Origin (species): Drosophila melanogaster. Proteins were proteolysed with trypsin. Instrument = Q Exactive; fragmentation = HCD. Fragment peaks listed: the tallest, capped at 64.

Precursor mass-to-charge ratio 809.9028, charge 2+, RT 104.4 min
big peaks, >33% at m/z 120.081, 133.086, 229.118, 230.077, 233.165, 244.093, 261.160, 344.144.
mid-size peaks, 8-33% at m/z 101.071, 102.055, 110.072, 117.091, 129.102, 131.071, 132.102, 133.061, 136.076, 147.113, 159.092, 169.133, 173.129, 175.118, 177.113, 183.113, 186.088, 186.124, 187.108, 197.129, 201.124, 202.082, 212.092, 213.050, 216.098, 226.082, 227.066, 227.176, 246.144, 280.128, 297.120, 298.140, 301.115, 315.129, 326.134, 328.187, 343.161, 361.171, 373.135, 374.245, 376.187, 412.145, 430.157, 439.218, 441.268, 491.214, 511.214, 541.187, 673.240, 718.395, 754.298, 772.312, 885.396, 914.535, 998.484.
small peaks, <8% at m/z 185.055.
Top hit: DQEGQDVLLFIDNI, probability 99%
PTMs: none
Observed mass: 1617.791 Da
Cleavage: one end was not made by the enzyme
Annotation: 101.071: imm(Q); 102.055: imm(E); 120.081: imm(F); 132.102: y1+; 216.098: a2+; 226.082: b2-H2O+; 227.066: b2-NH3+; 229.118: y2-NH3+; 244.093: b2+; 246.144: y2+; 297.120: internal QEG-H2O; 301.115: internal GQD; 315.129: internal QEG; 328.187: internal DVL; 343.161: y3-H2O+; 344.144: y3-NH3+; 361.171: y3+; 373.135: b3+; 374.245: internal LLF; 376.187: internal FID; 412.145: b4-H2O+; 430.157: b4+; 441.268: internal DVLL; 541.187: b5-NH3+; 673.240: b6+; 754.298: b7-H2O+; 772.312: b7+; 885.396: b8+; 998.484: b9+